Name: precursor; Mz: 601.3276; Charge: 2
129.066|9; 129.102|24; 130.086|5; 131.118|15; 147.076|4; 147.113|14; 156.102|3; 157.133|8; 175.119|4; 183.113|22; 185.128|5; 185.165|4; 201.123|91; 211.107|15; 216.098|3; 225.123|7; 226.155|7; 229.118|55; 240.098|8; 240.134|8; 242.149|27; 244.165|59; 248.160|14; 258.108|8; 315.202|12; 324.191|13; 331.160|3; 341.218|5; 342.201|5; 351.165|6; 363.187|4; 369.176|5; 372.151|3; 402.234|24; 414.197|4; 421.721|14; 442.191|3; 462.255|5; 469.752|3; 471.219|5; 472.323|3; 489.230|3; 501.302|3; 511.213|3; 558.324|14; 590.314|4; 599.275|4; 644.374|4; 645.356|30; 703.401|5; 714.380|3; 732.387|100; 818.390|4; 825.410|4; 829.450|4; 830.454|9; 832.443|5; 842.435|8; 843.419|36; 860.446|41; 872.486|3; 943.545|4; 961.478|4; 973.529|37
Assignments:
- y1 +K, 147.113
- y2 +P, 244.165
- y3 +A, 315.202
- y4 +S, 402.234
- y5 +V, 501.302
- y6 +G, 558.324
- y7 +S, 645.356
- y8 +S, 732.387
- y9 +Q, 860.446
- y10 +L, 973.529
- b2 +EV, 229.118
- b3 +L, 342.201
- y1-18, 129.102
- y1-17, 130.086
- y2-18, 226.155
- y8-18, 714.380
- y9-18, 842.435
- y9-17, 843.419
- y9-18(2+), 421.721
- b2-18, 211.107
- b3-18, 324.191
- a2, 201.123
- int QS, 216.098
- int LQ, 242.149
- int SSGV, 331.160
- int VLQ, 341.218
Proposed sequence: EVLQSSGVSAPK - highly likely
Molecular formula: C51H88N14O19 | Monoisotopic mass: 1200.6350 Da | Explained intensity: 75% | Bonds covered: 10 of 11 | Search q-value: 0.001 | Observed mass: 1200.641 Da | Order not shown by the fragments: E1-V2

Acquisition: Sample from Marchantia polymorpha. Cleaved with trypsin. How were the spectra acquired? On Orbitrap Exploris 480, using HCD.